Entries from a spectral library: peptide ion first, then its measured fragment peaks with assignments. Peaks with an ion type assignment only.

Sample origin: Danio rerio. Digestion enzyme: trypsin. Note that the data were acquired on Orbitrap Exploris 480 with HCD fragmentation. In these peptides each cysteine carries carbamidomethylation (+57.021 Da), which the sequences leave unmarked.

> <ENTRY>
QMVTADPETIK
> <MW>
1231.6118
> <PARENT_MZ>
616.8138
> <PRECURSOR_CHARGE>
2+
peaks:
[129.102,52] (y1-H2O)
[130.087,15] (y1-NH3)
[147.113,56] (y1)
[232.113,21] (a2)
[242.097,19] (b2-H2O)
[243.081,11] (b2-NH3)
[260.107,16] (b2)
[260.197,12] (y2)
[328.152,14] (int(PET))
[361.247,11] (y3)
[587.340,100] (y5)
[607.809,15] (prec-H2O++)
[628.279,28] (b6-H2O)
[702.374,19] (y6)
[773.410,20] (y7)
[874.450,52] (y8)
[973.526,31] (y9)
Assignment confidence: confident

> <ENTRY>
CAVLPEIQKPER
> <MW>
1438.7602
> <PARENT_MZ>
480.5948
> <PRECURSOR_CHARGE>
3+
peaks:
[133.043,26] (a1)
[175.119,17] (y1)
[204.080,48] (a2)
[232.075,26] (b2)
[331.145,19] (b3)
[340.187,9] (int(LPE))
[401.214,27] (y3)
[450.252,8] (y7++)
[498.778,100] (y8++)
[529.310,16] (y4)
[555.320,17] (y9++)
[657.368,26] (y5)
[770.452,21] (y6)
[899.492,12] (y7)
[996.546,43] (y8)
Assignment confidence: confident

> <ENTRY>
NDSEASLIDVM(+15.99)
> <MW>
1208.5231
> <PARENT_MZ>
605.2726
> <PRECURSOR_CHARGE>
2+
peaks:
[166.053,100] (y1)
[201.124,9] (y2-CH4SO)
[202.083,7] (a2)
[230.079,17] (b2)
[265.122,23] (y2)
[270.111,3] (int(SEA-H2O))
[288.120,6] (int(SEA))
[299.100,7] (b3-H2O)
[316.152,2] (y3-CH4SO)
[317.111,4] (b3)
[342.204,4] (int(LID))
[362.140,4] (y3-H2O)
[380.150,7] (y3)
[428.138,6] (b4-H2O)
[429.234,4] (y4-CH4SO)
[446.155,4] (b4)
[493.238,5] (y4)
[517.192,4] (b5)
[586.206,6] (b6-H2O)
[587.196,2] (b6-NH3)
[699.295,8] (b7-H2O)
[717.312,4] (b7)
Assignment confidence: confident